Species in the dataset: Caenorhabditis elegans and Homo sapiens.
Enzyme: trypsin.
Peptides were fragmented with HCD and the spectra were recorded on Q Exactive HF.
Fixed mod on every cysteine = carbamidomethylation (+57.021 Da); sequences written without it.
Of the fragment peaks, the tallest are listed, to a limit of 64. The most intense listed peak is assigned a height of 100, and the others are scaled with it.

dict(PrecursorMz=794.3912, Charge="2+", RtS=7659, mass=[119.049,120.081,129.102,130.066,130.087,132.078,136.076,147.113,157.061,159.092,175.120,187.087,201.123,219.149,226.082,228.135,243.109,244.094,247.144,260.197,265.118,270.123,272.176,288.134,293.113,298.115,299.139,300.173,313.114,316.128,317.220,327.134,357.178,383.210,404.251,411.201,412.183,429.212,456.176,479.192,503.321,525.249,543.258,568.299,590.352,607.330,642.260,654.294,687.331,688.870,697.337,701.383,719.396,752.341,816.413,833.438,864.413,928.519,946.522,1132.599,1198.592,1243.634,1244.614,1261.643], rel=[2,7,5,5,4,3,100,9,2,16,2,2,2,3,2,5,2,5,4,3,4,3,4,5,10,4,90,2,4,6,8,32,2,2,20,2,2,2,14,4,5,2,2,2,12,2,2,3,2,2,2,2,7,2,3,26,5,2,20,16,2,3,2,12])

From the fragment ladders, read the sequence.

The 2+ precursor at m/z 794.3912 corresponds to a neutral mass of 1586.768 Da.

y fragments, read from the C-terminus, starting with one water and one proton (19.018):
y1 147.113: +128.095 = K
y2 260.197: +113.084 = L/I
y3 317.220: +57.023 = G
y4 404.251: +87.031 = S
y5 503.321: +99.070 = V
y6 590.352: +87.031 = S
y7 719.396: +129.044 = E
y8 833.438: +114.042 = N
y9 946.522: +113.084 = L/I
y10 1132.599: +186.077 = W
y11 1261.643: +129.044 = E
The whole peptide (MH+) lies 326.13 above the last y ion, matching a mass that would fit Y + Y

We read the b series from the N-terminus, starting from a proton (1.007):
b2 327.134: +326.127 = a mass that would fit Y + Y
b3 456.176: +129.042 = E
b4 642.260: +186.084 = W

These steps get as far as [326.127 Da]EWLNESVSGLK, leaving the gaps open. L = Leu or Ile.

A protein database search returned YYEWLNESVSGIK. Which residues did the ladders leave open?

326.127 = YY (calculated 326.127)
The peptide's calculated mass is 1586.762 Da.

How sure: 0.99
What each peak is: 136.076 imm. Y, 299.139 a2, 327.134 b2, 833.438 y8, 946.522 y9, 404.251 y4, 1132.599 y10, 159.092 imm. W, 456.176 b3, 590.352 y6, 1261.643 y11, 293.113 internal YE, 147.113 y1, 317.220 y3, 719.396 y7, 316.128 internal EW, 503.321 y5, 129.102 y1-H2O, 244.094 internal NE, 288.134 internal EW-CO, 228.135 internal LN, 272.176 internal WL-CO, 130.087 y1-NH3, 265.118 internal YE-CO, 479.192 internal YEW, 1243.634 y11-H2O, 260.197 y2, 816.413 y8-NH3, 1244.614 y11-NH3, 226.082 internal NE-H2O, 357.178 internal LNE, 543.258 internal EWLN, 411.201 internal EWL-H2O, 642.260 b4, 701.383 y7-H2O, 300.173 internal WL, 928.519 y9-H2O, 429.212 internal EWL